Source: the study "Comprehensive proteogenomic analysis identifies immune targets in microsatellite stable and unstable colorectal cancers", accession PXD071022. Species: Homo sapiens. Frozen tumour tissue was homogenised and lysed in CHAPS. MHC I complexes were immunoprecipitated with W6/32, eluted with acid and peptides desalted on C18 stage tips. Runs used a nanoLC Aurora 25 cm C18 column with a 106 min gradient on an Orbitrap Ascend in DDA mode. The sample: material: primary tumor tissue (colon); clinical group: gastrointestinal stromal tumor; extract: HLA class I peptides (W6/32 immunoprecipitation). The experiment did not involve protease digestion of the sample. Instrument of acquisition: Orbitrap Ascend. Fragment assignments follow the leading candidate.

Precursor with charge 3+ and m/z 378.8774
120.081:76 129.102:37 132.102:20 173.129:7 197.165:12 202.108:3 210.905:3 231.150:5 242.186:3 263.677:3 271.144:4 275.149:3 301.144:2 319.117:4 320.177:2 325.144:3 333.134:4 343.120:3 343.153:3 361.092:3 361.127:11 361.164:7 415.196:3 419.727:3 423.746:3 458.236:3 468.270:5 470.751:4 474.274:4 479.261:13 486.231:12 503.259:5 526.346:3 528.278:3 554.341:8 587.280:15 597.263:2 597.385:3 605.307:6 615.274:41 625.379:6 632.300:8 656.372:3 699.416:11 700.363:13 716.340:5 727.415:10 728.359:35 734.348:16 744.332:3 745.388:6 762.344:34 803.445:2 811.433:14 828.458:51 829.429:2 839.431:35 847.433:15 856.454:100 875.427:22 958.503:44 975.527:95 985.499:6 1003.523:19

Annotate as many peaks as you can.
120.081: imm(F), 132.102: y1, 242.186: b2, 320.177: b5-NH3^2, 415.196: internal-EER, 419.727: b7-H2O^2, 486.231: internal-EERA, 528.278: internal-IEER, 656.372: b5, 699.416: a6, 727.415: b6, 828.458: a7, 839.431: b7-NH3, 856.454: b7, 875.427: y7-H2O, 975.527: a8, 1003.523: b8

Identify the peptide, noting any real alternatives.
#1 KIEERAEFL, probability 99%

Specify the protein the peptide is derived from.
Caldesmon (CALD1, Q05682), residues 645 to 653.